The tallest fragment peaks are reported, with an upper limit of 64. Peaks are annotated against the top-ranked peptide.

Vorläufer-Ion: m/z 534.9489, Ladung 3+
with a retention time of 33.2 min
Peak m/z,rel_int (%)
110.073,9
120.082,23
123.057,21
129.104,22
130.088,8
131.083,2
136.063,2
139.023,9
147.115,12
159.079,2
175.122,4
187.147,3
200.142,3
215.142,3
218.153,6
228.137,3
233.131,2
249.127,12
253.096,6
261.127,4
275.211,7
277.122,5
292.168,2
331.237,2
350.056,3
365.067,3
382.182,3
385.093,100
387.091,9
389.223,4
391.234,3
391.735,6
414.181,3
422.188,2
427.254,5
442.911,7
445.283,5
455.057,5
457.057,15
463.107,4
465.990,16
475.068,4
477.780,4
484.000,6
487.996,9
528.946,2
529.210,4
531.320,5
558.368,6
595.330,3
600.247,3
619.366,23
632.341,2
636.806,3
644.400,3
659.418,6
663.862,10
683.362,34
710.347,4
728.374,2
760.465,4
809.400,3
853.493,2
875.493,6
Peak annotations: immonium H at 110.073; immonium F at 120.082; y1-18 at 129.104; y1-17 at 130.088; y1 at 147.115; y2-18 at 200.142; y2 at 218.153; a2 at 249.127; b2 at 277.122; y3 at 331.237; b3 at 414.181; b7(2+) at 422.188; y12(3+) at 442.911; y4 at 445.283; precursor-18(3+) at 528.946; b4 at 529.210; y5 at 558.368; y11(2+) at 595.330; b5 at 600.247; b11(2+) at 636.806; y6 at 659.418; y12(2+) at 663.862; y7 at 760.465; y8 at 875.493
Suggested sequence: FEHDAKDTTINLAK (almost certain, 99%)
Modifications: none
Elemental formula: C70H111N19O24
Calculated monoisotopic mass: 1601.8049 Da
Mass error: +12.4 ppm
Cleavages seen: 12 of 13
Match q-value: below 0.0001
Precursor neutral mass: 1601.825 Da

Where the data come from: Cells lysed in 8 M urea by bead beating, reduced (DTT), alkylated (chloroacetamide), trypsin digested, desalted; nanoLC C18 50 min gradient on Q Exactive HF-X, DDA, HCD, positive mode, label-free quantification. Conditions of this sample: material: bacterial cells; medium: meat simulation medium; time: exponential growth phase. Proteins were digested with trypsin. The measurements used Q Exactive HF-X as the mass spectrometer and HCD for fragmentation.